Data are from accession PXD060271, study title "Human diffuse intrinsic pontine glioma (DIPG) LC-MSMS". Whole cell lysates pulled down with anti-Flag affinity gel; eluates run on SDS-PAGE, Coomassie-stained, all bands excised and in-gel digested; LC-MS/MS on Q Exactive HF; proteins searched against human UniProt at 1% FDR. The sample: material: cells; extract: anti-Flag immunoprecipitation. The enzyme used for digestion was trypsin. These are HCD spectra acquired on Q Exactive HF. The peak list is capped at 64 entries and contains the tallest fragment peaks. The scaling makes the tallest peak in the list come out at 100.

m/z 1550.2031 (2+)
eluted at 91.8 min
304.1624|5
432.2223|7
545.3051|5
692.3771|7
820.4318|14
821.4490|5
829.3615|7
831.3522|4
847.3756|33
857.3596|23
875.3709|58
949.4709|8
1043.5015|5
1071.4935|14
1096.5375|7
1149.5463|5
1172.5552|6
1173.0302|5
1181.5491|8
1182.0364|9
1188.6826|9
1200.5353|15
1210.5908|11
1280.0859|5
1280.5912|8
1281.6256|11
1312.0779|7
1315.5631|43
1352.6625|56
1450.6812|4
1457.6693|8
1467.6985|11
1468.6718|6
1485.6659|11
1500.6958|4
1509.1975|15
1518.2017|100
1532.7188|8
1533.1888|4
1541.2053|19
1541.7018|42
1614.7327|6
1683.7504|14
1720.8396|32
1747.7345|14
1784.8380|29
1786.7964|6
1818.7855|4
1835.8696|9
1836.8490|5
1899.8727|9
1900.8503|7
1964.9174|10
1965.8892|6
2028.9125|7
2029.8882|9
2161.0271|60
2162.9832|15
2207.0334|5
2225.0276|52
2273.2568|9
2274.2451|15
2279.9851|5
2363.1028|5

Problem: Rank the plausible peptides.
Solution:
* FTLDC[Carbamidomethyl]THPVEDGIM[Oxidation]DAANFEQFLQER (almost certain, 99%)

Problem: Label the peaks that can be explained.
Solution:
1518.20	prec-64^2
2161.03	y19-64
875.37	b7
1352.66	y11
2225.03	y19
1315.56	b11
1541.70	prec-17^2
847.38	a7
1720.84	y15-64
1784.84	y15
857.36	b7-18
1541.21	prec-18^2
1200.54	b10
820.43	y6
1747.73	b15
1071.49	b9
1210.59	y9
1485.67	b13
1281.63	y10
1467.70	y12
1835.87	y16-64
1899.87	y16
1280.59	y22-64^2 M+1
1181.55	y20^2
949.47	y7
1457.67	a13
2028.91	y17
1096.54	y8
692.38	y5
1312.08	y22^2
432.22	y3
1172.56	y20-18^2
1614.73	y13
1043.50	a9
545.31	y4
2279.99	b20
1173.03	y20-17^2
304.16	y2
1280.09	y22-64^2
1149.55	y20-64^2
2207.03	y19-18
1818.79	b16
1450.68	y12-17

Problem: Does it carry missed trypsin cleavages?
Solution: Zero missed sites.

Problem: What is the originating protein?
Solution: Large ribosomal subunit protein eL22 (RPL22, P35268), residues 21 to 46.

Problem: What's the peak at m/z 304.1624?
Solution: The peak at m/z 304.1624 comes from y2, that is, the last 2 residues (ER), charge 1+.